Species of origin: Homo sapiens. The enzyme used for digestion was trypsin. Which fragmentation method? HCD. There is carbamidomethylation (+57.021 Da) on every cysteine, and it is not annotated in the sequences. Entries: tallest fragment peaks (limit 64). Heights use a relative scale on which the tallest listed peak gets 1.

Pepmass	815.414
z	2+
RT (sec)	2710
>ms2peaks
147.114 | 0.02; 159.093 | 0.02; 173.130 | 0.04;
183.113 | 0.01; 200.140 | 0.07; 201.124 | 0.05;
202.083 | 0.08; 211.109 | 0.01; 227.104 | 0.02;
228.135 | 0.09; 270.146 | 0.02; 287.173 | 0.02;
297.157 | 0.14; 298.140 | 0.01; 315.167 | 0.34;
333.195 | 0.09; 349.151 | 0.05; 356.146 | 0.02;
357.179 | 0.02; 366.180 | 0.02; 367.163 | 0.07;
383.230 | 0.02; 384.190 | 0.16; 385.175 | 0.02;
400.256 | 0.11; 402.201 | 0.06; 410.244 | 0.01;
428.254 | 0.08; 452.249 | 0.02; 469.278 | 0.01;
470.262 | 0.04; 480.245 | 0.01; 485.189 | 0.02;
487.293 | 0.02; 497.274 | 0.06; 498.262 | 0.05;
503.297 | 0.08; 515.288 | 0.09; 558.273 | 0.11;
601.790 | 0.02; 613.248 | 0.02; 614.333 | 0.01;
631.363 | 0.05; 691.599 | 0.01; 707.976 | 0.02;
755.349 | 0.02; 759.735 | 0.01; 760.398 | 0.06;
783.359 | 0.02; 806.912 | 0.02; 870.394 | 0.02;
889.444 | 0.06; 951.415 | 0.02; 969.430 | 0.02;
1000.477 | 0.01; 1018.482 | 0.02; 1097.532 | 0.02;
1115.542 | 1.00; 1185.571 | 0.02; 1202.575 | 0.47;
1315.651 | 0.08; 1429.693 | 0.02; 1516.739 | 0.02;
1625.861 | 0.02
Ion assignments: y1 = 147.114, y2 = 333.195, y4 = 503.297, y5 = 631.363, y6 = 760.398, y7 = 889.444, y8 = 1018.482, y9 = 1115.542, y9^2 = 558.273, y10 = 1202.575, y10^2 = 601.790, y11 = 1315.651, y12 = 1429.693, y13 = 1516.739, b2 = 201.124, b3 = 315.167, b4 = 428.254, b5 = 515.288, y5-NH3 = 614.333, y8-H2O = 1000.477, y9-H2O = 1097.532, b2-H2O = 183.113, b3-H2O = 297.157, b3-NH3 = 298.140, b4-H2O = 410.244, b5-H2O = 497.274, b5-NH3 = 498.262, a2 = 173.130, a3 = 287.173, a4 = 400.256, a5 = 487.293, p-NH3^2 = 806.912, NL-CO internal = 200.140, SN internal = 202.083, PE internal = 227.104, NL internal = 228.135, PEE internal = 356.146, SNLS internal = 402.201, PEEE internal = 485.189, PEEEQ internal = 613.248, imm W = 159.093
Best hit: ISNLSPEEEQGLWK - confident
PTMs: none; Calculated monoisotopic mass: 1628.8046 Da; Share of listed intensity explained: 85%; Protein's organism: Homo sapiens